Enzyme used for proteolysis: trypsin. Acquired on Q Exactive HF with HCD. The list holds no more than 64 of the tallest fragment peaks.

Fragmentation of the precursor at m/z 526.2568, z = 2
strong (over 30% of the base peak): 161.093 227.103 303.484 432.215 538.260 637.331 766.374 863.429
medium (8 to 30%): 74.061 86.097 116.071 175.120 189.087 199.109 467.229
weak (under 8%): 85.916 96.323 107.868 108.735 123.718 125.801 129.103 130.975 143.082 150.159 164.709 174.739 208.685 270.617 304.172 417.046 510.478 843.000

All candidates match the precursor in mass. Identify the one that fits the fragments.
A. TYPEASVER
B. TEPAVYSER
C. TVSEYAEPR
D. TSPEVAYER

The answer is D, TSPEVAYER. b and y ions matched: 1 for A, 1 for B, 1 for C and 8 for D.

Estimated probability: 99%
Labelled peaks: a1 (74.061), a2 (161.093), y1 (175.120), b2 (189.087), internal-PE-28 (199.109), internal-PE (227.103), y7^2 (432.215), y3 (467.229), y4 (538.260), y5 (637.331), y6 (766.374), y7 (863.429)